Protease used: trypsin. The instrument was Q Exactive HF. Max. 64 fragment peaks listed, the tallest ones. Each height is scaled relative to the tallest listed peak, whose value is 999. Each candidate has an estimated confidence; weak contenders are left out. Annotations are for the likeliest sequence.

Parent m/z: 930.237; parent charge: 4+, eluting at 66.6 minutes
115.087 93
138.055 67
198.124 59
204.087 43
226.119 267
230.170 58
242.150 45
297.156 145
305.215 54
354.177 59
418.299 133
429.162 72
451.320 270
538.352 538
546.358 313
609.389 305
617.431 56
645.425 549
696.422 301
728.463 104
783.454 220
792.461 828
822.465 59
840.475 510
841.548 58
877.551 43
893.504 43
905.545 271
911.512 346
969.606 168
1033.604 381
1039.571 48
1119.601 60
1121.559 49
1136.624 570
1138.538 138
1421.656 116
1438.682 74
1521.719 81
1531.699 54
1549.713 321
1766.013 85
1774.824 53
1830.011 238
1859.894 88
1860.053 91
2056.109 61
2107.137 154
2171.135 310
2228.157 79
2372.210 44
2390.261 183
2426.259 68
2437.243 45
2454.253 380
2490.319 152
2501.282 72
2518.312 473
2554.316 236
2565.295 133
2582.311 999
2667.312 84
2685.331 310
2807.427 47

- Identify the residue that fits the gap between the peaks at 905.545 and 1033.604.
  The spacing of 128.059 matches glutamine (Q), whose residue mass is 128.059.

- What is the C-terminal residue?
  Lysine (K)

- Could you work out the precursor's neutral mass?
  3716.919 Da, obtained as 4 × (m/z − 1.00728).

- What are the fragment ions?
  {"y1+ +K(tmtpro)": 451.320, "y2+ +S": 538.352, "y3+ +A": 609.389, "y4+ +S": 696.422, "y5+ +S": 783.454, "y6+ +G": 840.475, "y7+ +A": 911.512, "y8+ +Q": 1039.571, "y9+ +P": 1136.624, "y20+": 2372.210, "y23+ +PSE": 2685.331, "b1+ +(tmtpro)-L": 418.299, "b2+ +Q": 546.358, "b3+ +V": 645.425, "b4+ +M(ox)": 792.461, "b5+ +I": 905.545, "b6+ +Q": 1033.604, "b13+": 1830.011, "b15+ +PE": 2056.109, "b16+ +N(deam)": 2171.135, "b17+ +G": 2228.157, "b19+ +PE": 2454.253, "b20+ +Q": 2582.311, "b22+ +PQ": 2807.427, "y6-H2O+": 822.465, "y7-H2O+": 893.504, "y9-NH3+": 1119.601, "y23-H2O+": 2667.312, "b4-CH4SO+": 728.463, "b5-CH4SO+": 841.548, "b6-CH4SO+": 969.606, "b13-CH4SO+": 1766.013, "b16-CH4SO+": 2107.137, "b19-CH4SO+": 2390.261, "b19-NH3+": 2437.243, "b20-CH4SO+": 2518.312, "b20-NH3+": 2565.295, "a3+": 617.431, "a5+": 877.551, "a19+": 2426.259, "a20+": 2554.316, "int QP-CO": 198.124, "int QP": 226.119, "int IQ": 242.150, "int PQA": 297.156, "int QPQ": 354.177, "int PSED": 429.162, "whole tag": 305.215}

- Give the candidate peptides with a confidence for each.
  (tmtpro)-LQVM(ox)IQPSEDIVRPEN(deam)GPEQPQAGSSASK(tmtpro), probability 95%

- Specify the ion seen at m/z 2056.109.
  m/z 2056.109 = b15+; the first 15 residues (LQVMIQPSEDIVRPE), charge 1+.

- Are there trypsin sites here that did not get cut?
  Missed cleavages: none.